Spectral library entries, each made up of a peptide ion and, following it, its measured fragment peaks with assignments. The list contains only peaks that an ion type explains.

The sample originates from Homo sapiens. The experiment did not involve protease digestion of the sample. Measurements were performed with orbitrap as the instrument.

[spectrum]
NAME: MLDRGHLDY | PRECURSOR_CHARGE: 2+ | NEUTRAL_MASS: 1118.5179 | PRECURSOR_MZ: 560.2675
# m/z	интенсивность	отнесение
86.097	41.5	immonium L/I
104.053	18.6	immonium M
110.071	12.5	immonium H
136.075	25.0	immonium Y
182.081	18.1	y1
217.136	18.5	a2
245.132	3.6	b2
279.096	1.8	y2-H2O
297.108	10.9	y2
516.257	2.8	b4
573.276	3.1	b5
682.342	54.3	a6
710.339	100.0	b6
760.367	2.4	y6
795.429	23.9	a7
823.421	21.3	b7
875.400	12.9	y7
920.431	2.2	b8-H2O
938.444	73.2	b8
988.483	8.8	y8
ID confidence: confident

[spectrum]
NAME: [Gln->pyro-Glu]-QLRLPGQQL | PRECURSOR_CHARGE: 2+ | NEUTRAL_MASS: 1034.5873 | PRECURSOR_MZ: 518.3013
# m/z	интенсивность	отнесение
84.045	33.9	a1
86.097	39.3	immonium L/I
101.071	39.1	immonium Q
132.102	17.3	y1
155.081	6.4	internal-PG
186.088	1.3	internal-GQ
197.129	12.9	a2
225.124	1.1	b2
242.149	23.5	y2-H2O
243.133	28.2	y2-NH3
260.160	7.8	y2
283.140	16.5	internal-PGQ
324.696	1.5	b6²⁺
370.210	1.2	y3-H2O
381.224	25.1	b3
388.726	3.2	b7²⁺
411.196	2.5	internal-PGQQ
428.207	1.2	y4-NH3
452.754	3.4	b8²⁺
466.313	27.5	a4
494.308	100.0	b4
525.268	2.3	y5-NH3
542.291	5.3	y5
591.368	14.2	b5
620.386	6.3	a6
648.382	63.8	b6
748.444	32.5	a7
776.440	81.1	b7
876.508	8.7	a8
887.466	2.3	b8-NH3
904.503	17.6	b8
ID confidence: confident

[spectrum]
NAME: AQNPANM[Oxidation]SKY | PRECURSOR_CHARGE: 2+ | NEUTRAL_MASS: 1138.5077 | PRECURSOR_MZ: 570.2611
# m/z	интенсивность	отнесение
84.044	4.1	immonium Q-NH3
84.081	17.7	immonium K-NH3
87.056	9.5	immonium N
136.076	21.9	immonium Y
172.108	4.1	a2
182.080	22.4	y1
184.109	3.5	internal-NP-CO
198.122	2.4	internal-SK-H2O
200.102	100.0	b2
212.102	3.1	internal-NP
216.135	3.4	internal-SK
243.108	3.5	internal-QN
262.083	4.1	internal-NM[Oxidation]
283.141	7.6	internal-NPA
297.120	11.5	b3-NH3
310.176	3.7	y2
314.145	13.1	b3
413.690	10.5	y7²⁺
544.240	5.5	y4
645.298	10.7	internal-PANM[Oxidation]SK
658.288	15.0	y5
665.327	4.0	y6-CH4SO
729.317	6.8	y6
762.379	35.6	y7-CH4SO
826.378	83.0	y7
876.424	25.0	y8-CH4SO
940.429	35.0	y8
941.411	10.5	b9-NH3
ID confidence: confident

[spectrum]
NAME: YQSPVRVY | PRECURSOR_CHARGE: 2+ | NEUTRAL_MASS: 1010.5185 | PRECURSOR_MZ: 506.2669
# m/z	интенсивность	отнесение
70.066	10.1	immonium P
72.081	16.4	immonium V
84.045	3.9	immonium Q-NH3
101.071	3.1	immonium Q
136.076	97.3	immonium Y
182.081	10.3	y1
185.092	1.8	internal-SP
198.087	1.6	internal-QS-H2O
216.098	3.9	internal-QS
264.134	1.6	a2
275.102	14.2	b2-NH3
281.149	1.2	y2
292.129	20.7	b2
353.227	1.5	internal-PVR
362.134	1.2	b3-NH3
379.161	3.5	b3
437.249	3.5	y3
440.262	5.2	internal-SPVR
536.315	2.6	y4
633.372	47.6	y5
702.396	4.0	y6-H2O
720.401	100.0	y6
812.438	3.8	b7-H2O
830.445	8.5	b7
831.432	13.0	y7-NH3
848.462	6.2	y7
ID confidence: confident